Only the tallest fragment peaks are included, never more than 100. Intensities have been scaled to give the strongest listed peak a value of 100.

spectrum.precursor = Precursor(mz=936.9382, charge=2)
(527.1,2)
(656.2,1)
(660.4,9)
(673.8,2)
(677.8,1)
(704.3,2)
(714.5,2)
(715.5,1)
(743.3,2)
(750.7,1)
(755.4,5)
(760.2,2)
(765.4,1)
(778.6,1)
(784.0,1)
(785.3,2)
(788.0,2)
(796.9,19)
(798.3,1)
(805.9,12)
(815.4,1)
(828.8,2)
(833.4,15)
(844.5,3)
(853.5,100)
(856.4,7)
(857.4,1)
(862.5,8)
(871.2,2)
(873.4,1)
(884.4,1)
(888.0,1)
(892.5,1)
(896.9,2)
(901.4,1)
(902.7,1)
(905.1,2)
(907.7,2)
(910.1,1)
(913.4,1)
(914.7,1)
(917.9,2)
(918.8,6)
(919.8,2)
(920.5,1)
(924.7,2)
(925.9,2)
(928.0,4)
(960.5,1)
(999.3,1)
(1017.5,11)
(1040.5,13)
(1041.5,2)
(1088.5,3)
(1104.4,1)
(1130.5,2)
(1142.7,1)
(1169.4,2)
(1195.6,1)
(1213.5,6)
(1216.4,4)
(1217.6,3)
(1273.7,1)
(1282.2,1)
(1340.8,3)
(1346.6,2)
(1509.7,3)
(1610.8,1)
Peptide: [TMT6plex]-AQTSSEPSAEEYTLM
Confidence: 99%
Molecular formula: C76[13C]4H126N17[15N]O31S
Calculated monoisotopic mass: 1871.8662 Da
Intensity explained: 21%
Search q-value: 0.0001
From protein: Glutamate--cysteine ligase catalytic subunit (Gclc, P19468)
Location: 504-518
Protein's organism: Rattus norvegicus
Cleavage: one end was not made by the enzyme
Residues the ladder does not order: A1-E6, P7-S8, T13-M15
Peak annotations:
  833.4 b6
  1040.5 y9
  1017.5 b8
  856.4 y7
  928.0 precursor-H2O++
  1217.6 b10
  1509.7 b12
  1088.5 b9
  1346.6 b11
  1041.5 y9 13C
  857.4 y7 13C

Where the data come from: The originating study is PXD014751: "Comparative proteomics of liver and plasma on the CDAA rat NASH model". The specimen is from Rattus norvegicus. Sample conditions: strain: Han Wistar (RjHan:WI); time: 12 weeks on diet; diet: CDAA and CSAA animals mixed in one TMT plex. Peptides were produced with trypsin as the protease. Fragmentation by CID; spectra measured on Orbitrap Fusion Lumos. Expect fragment mass errors of up to 0.5 m/z.